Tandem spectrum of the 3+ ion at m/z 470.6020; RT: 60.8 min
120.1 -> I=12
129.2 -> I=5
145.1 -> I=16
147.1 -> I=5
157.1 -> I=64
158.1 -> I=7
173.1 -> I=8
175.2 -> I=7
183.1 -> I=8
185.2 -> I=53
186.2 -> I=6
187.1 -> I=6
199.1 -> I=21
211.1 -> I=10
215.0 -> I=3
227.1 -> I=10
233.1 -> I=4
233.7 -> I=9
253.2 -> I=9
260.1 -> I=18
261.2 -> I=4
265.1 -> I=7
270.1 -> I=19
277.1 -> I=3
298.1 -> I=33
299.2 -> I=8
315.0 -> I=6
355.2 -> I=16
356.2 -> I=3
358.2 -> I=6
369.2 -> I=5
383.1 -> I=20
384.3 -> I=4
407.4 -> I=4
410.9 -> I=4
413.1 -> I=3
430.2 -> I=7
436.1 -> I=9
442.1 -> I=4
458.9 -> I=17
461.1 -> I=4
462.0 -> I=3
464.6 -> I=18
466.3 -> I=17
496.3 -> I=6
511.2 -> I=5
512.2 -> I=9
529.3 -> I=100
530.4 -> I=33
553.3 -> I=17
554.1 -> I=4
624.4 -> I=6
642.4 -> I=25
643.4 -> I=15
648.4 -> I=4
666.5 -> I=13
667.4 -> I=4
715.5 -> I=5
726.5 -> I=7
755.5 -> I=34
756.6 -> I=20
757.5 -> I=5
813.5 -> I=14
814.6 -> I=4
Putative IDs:
* TATLPLFISPGHR | 99%
Modifications: none; Precursor mass error: +1.1 ppm; From protein: Endonuclease V (nfi, A0AAX3W8H9); Position in protein: 175-187; Protein's organism: Methylorubrum extorquens; Observed mass: 1408.784 Da
Fragment assignments: 175.2 = y1, 185.2 = y3^2, 466.3 = y4, 233.7 = y4^2, 553.3 = y5, 666.5 = y6, 813.5 = y7, 173.1 = b2, 145.1 = a2, 157.1 = y1-18 or y2^2, 512.2 = y9^2 or b10-18^2, 120.1 = imm. F, 554.1 = y5 13C, 667.4 = y6 13C, 814.6 = y7 13C

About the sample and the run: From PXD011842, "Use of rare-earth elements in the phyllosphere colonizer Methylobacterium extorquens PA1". The sample analysed here came from Methylorubrum extorquens PA1. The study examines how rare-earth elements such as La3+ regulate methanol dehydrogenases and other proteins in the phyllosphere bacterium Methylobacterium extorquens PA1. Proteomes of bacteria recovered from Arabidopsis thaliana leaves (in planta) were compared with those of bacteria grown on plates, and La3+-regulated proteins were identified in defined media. The sample: strain: PA1; material: bacterial cells; setting: in planta (Arabidopsis thaliana phyllosphere). The protease here was trypsin. Which instrument and fragmentation? Orbitrap Fusion and HCD. Fragments were measured at unit resolution, so match them within 0.5 m/z.